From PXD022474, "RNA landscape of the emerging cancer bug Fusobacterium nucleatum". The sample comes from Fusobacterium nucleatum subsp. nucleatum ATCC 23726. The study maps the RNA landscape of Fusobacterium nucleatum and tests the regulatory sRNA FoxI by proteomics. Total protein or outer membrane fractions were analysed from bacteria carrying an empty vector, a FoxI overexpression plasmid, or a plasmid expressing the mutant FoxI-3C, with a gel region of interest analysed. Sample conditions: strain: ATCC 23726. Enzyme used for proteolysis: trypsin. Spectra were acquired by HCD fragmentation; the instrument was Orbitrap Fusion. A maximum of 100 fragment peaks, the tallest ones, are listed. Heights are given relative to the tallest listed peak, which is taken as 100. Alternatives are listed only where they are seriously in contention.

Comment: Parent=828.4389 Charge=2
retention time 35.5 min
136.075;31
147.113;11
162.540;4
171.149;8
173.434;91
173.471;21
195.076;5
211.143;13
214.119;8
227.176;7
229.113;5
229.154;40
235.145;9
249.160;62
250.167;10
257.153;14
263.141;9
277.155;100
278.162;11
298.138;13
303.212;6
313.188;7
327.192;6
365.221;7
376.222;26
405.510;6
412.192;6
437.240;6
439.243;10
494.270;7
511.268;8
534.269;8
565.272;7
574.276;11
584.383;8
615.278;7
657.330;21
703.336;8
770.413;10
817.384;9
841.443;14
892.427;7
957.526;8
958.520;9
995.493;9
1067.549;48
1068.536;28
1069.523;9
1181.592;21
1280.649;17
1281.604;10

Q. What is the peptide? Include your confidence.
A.
* IYVVNPEALYEFAK (very strong, 99%)

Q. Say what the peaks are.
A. 147.113 is y1+, 365.221 is y3+, 494.270 is y4+, 657.330 is y5+, 770.413 is y6+, 841.443 is y7+, 1067.549 is y9+, 534.269 is y9++, 1181.592 is y10+, 1280.649 is y11+, 277.155 is b2+, 376.222 is b3+, 249.160 is a2+, 214.119 is int(VN), 235.145 is int(YV-CO), 263.141 is int(YV), 298.138 is int(PEA), 313.188 is int(VVN), 703.336 is int(PEALYE), 136.075 is imm. Y

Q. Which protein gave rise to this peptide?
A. Uncharacterized protein (HMPREF0397_0016, D5R9Y1), residues 331 to 344.